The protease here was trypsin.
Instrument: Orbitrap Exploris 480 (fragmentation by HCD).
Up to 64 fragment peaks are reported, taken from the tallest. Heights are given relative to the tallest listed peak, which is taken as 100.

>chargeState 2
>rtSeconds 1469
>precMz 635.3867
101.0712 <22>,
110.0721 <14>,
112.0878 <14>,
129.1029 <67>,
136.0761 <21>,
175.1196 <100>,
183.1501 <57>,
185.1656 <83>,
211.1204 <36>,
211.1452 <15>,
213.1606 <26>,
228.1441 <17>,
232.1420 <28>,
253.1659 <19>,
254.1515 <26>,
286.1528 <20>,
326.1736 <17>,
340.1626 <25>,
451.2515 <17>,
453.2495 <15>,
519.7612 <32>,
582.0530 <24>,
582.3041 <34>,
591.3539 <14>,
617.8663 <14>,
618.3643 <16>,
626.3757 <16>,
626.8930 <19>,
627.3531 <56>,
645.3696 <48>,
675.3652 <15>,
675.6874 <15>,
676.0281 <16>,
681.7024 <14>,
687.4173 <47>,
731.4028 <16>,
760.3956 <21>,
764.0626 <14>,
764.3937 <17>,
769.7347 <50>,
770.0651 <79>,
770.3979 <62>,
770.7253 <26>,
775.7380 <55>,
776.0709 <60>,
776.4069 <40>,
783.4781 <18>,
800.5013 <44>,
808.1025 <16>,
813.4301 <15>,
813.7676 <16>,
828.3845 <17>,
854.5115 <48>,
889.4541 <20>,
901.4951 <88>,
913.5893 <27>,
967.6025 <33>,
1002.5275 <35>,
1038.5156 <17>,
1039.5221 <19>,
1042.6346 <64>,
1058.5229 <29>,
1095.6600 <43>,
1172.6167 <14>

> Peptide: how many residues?
Length: 11 residues.

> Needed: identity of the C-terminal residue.
Residue: arginine (R).

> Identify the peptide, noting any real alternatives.
1. AREIISLAIQR | very high, 99%

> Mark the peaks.
immonium Q (101.0712), immonium R-NH3 (112.0878), y1 (175.1196), b2-NH3 (211.1204), b2 (228.1441), y2-NH3 (286.1528), b3-NH3 (340.1626), b4-NH3 (453.2495), y10-NH3²⁺ (591.3539), precursor-H2O²⁺ (626.3757), y6 (687.4173), b7 (783.4781), y7 (800.5013), b8 (854.5115), y8 (913.5893), b9 (967.6025), y9 (1042.6346), b10 (1095.6600)
Likely interfering peptide: LRIEDALNATR (2+, m/z 636.36): b5 (627.3531), y6 (645.3696), y7 (760.3956), y9 (1002.5275)